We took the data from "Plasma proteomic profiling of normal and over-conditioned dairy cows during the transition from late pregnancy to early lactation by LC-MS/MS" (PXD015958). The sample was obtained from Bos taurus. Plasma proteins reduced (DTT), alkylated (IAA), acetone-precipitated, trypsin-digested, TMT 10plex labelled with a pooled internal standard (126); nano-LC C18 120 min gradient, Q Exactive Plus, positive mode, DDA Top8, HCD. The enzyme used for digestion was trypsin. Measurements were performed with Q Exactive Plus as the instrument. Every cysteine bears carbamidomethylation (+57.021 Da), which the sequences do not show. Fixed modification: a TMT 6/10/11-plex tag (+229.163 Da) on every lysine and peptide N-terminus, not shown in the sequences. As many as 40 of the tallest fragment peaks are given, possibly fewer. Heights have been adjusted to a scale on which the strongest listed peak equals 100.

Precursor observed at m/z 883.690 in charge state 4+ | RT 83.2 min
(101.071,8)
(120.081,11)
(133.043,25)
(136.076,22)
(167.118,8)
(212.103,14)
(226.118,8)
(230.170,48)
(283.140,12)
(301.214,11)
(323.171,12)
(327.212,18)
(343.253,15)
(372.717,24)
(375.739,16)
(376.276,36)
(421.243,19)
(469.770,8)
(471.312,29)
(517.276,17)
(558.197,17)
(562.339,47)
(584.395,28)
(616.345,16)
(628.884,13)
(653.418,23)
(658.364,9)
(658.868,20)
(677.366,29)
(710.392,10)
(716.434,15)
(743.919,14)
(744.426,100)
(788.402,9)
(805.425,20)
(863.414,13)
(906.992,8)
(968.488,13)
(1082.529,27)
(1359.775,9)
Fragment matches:
Q immonium: 101.071
C(cam) immonium: 133.043
Y immonium: 136.076
internal-PN: 212.103
internal-PQ: 226.118
intact tag: 230.170
internal-PNA: 283.140
internal-PPQ: 323.171
b1: 343.253
y1: 376.276
b2: 471.312
internal-PPPPQ: 517.276
internal-PNACD: 558.197
y3: 562.339
b3: 584.395
internal-PPPPQV: 616.345
y4: 677.366
a4: 716.434
b4: 744.426
y5-NH3: 788.402
y5: 805.425
y6: 968.488
y7: 1082.529
b10: 1359.775
ID: IQLCPPPPQVPNACDMTTTVNYQDGEK 90%
Precursor neutral mass: 3530.731 Da | Residues whose order the peaks leave open: P5-V10, P11-V20, G25-E26